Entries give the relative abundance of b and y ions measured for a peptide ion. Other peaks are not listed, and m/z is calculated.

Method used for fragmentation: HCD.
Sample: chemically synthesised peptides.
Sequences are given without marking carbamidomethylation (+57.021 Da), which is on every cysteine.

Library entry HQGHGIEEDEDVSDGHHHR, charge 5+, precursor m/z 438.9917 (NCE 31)
[175.119,360] y1
[230.606,70] b4²⁺
[259.117,180] b5²⁺
[266.125,100] b2
[293.651,130] y4²⁺
[312.178,350] y2
[315.659,170] b6²⁺
[322.162,310] y5²⁺
[323.146,40] b3
[379.676,220] y6²⁺
[380.180,440] b7²⁺
[423.192,999] y7²⁺
[444.702,240] b8²⁺
[449.237,400] y3
[460.205,90] b4
[472.726,200] y8²⁺
[502.215,609] b9²⁺
[517.227,190] b5
[530.239,180] y9²⁺
[566.736,120] b10²⁺
[586.296,110] y4
[624.250,230] b11²⁺
[630.311,160] b6
[643.317,100] y5
[758.344,70] y6
[759.353,110] b7
[845.376,70] y7
[1003.423,40] b9

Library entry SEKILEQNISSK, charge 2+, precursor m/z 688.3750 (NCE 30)
[147.113,100] y1
[217.082,60] b2
[234.145,110] y2
[321.177,270] y3
[345.177,220] b3
[434.261,50] y4
[458.261,509] b4
[471.748,20] b8²⁺
[548.304,100] y5
[571.345,160] b5
[580.338,609] y10²⁺
[644.859,10] y11²⁺
[676.362,210] y6
[700.388,60] b6
[805.405,480] y7
[828.446,20] b7
[918.489,999] y8
[942.489,50] b8
[1031.573,549] y9
[1055.573,40] b9
[1142.605,40] b10
[1159.668,100] y10

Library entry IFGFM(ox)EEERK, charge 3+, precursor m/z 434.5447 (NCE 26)
[147.113,20] y1
[261.160,60] b2
[303.214,60] y2
[419.192,120] y6²⁺
[432.257,50] y3
[492.726,130] y7²⁺
[521.237,909] y8²⁺
[561.299,70] y4
[594.771,999] y9²⁺
[690.342,130] y5
[837.377,80] y6
[1041.467,20] y8